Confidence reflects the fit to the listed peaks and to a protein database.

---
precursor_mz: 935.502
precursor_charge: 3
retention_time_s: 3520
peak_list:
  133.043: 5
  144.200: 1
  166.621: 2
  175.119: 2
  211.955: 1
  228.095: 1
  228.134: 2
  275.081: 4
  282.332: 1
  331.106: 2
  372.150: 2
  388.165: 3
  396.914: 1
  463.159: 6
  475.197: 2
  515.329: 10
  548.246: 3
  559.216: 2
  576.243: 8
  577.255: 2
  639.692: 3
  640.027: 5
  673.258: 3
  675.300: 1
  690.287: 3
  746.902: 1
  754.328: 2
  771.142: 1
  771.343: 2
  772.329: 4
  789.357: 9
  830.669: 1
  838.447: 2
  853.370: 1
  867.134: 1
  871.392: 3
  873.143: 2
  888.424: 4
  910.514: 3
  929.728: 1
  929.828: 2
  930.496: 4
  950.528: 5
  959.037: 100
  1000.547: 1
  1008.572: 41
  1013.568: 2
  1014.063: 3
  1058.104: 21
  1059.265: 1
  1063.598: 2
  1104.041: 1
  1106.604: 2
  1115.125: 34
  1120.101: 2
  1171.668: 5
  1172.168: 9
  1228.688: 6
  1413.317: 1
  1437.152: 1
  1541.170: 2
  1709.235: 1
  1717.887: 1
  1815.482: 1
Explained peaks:
  175.119 y1
  515.329 y4
  910.514 y15++
  959.037 y16++
  1008.572 y17++
  1058.104 y18++
  1115.125 y19++
  1171.668 y20++
  1228.688 y21++
  463.159 b4
  576.243 b5
  690.287 b6
  789.357 b7
  888.424 b8
  950.528 y16-NH3++
  1106.604 y19-NH3++
  331.106 b3-H2O
  559.216 b5-NH3
  673.258 b6-NH3
  771.343 b7-H2O
  772.329 b7-NH3
  871.392 b8-NH3
  548.246 a5
  929.828 precursor-NH3+++
  228.134 NL internal
  275.081 C(+57.02)N internal
  388.165 C(+57.02)NL internal
  475.197 SC(+57.02)NL internal
  133.043 immonium C(cam)
  1172.168 y20++ iso1
Leading candidate: TSC(+57.02)NLNVVPPHVEFLRPLTDLQVR
Match probability: 90%
Elemental formula: C124H202N36O36S | Explained intensity: 83% | Cleavages seen: 9 of 23 | Taxon: Homo sapiens | Residues the ladder does not order: T1-C3, P10-D20, L21-V23

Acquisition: Source organism: Homo sapiens. Recorded for this sample: clinical group: histologically normal; time: fetal; material: heart; extract: SDS-PAGE gel protein fractionation; method: gel fractionation, LTQ Orbitrap Velos; fraction: 04. The sample was digested using trypsin. Fragmentation: HCD.